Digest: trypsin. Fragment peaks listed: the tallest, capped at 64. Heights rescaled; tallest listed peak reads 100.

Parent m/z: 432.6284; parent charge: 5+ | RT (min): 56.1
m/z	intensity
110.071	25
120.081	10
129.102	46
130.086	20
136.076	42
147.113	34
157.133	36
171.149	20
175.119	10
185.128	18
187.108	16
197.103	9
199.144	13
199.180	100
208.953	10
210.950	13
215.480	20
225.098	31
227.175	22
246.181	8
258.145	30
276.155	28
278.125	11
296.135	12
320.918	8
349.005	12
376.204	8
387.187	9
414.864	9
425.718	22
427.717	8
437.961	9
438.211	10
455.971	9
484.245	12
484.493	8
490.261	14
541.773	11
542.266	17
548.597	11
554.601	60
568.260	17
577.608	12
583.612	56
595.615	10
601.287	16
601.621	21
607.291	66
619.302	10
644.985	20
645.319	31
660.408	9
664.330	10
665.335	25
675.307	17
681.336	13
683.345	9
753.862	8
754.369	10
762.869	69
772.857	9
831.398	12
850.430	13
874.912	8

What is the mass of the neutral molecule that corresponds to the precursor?
The expression (m/z − 1.00728) × 5 evaluates to 2158.106 Da.

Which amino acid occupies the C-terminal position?
K (lysine).

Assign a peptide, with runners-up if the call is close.
1) IILASHYERPEPGKYEEK | very strong, 99%

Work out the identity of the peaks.
y1 at 147.113, y2 at 276.155, y4 at 568.260, y7 at 850.430, y7^2 at 425.718, y11^2 at 681.336, y12^2 at 762.869, y13^2 at 831.398, y13^3 at 554.601, y14^2 at 874.912, y14^3 at 583.612, y15^3 at 607.291, y16^3 at 644.985, b2 at 227.175, y1-H2O at 129.102, y1-NH3 at 130.086, y2-H2O at 258.145, y3-H2O at 387.187, y12-H2O^2 at 753.862, a2 at 199.180, internal-LA-CO at 157.133, internal-LA at 185.128, internal-SH-CO at 197.103, internal-SH at 225.098, internal-ASH-H2O at 278.125, internal-ASH at 296.135, imm H at 110.071, imm Y at 136.076, y16^3+i at 645.319, y12-H2O^2+i at 754.369

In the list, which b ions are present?
b2.

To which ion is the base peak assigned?
m/z 199.180 = a2; the first 2 residues (II), charge 1+, minus CO.

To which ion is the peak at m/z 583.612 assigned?
The peak at m/z 583.612 is the ion y14^3, which here means the last 14 residues (SHYERPEPGKYEEK), charge 3+.